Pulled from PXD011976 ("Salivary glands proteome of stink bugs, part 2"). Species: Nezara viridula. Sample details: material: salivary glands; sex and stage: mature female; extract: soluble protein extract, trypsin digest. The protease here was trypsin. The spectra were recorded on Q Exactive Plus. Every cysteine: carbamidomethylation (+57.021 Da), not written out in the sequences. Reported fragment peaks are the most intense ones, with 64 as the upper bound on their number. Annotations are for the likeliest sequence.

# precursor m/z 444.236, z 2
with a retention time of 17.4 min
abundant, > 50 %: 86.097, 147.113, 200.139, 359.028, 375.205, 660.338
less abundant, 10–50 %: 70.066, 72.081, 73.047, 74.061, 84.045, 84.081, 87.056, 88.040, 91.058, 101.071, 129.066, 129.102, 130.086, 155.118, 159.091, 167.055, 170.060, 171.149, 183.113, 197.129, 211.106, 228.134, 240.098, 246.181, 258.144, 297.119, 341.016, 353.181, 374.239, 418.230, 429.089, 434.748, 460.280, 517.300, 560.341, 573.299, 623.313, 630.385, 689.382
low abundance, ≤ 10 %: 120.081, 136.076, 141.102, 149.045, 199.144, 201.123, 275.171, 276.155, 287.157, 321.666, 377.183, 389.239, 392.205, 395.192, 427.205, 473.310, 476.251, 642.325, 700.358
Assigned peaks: 147.113 is y1; 375.205 is y3; 476.251 is y4; 287.157 is y5²⁺; 660.338 is y6; 228.134 is b2; 129.102 is y1-H2O; 130.086 is y1-NH3; 642.325 is y6-H2O; 321.666 is y6-H2O²⁺; 211.106 is b2-NH3; 395.192 is b4-NH3; 87.056 is a1; 200.139 is a2; 183.113 is int. LS-H2O; 201.123 is int. LS; 70.066 is Imm-P; 74.061 is Imm-T; 84.081 is Imm-K-NH3; 86.097 is Imm-L/I
Candidate sequences:
1. NLSPTPMK (prob. 0.99)
PTMs: none | Chemical formula: C38H66N10O12S | Share of listed intensity explained: 47% | Residues the ladder does not order: N1-L2, P6-M7